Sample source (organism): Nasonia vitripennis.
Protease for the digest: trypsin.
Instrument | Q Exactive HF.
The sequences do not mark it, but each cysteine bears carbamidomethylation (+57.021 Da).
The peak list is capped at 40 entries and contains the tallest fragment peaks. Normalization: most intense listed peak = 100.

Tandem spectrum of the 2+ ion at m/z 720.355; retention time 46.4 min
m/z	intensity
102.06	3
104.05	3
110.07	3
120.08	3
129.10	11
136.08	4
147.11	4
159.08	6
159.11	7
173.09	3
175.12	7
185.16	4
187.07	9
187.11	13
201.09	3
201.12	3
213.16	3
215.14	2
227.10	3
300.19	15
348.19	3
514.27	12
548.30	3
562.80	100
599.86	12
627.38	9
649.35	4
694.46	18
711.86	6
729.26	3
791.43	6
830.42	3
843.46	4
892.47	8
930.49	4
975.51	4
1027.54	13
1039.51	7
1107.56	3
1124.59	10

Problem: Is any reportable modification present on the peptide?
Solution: No, there is none to report.

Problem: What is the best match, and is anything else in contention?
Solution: DAEPPSSEPEIIR (confidence 99%)

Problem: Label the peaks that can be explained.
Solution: imm. E at 102.06; a2 at 159.08; internal-AE-28 at 173.09; y1 at 175.12; b2 at 187.07; internal-AE at 201.09; internal-EP at 227.10; y9^2 at 514.27; y10^2 at 562.80; y5 at 627.38; y7 at 843.46; y8 at 930.49; y9 at 1027.54; y10-17 at 1107.56; y10 at 1124.59
Probable co-eluting peptide: SVLVM[Oxidation]TAATSLNSK (2+), giving y1 at 147.11; b2 at 187.11; b3 at 300.19; y5 at 548.30; y6 at 649.35; y8 at 791.43; y9 at 892.47; y10 at 1039.51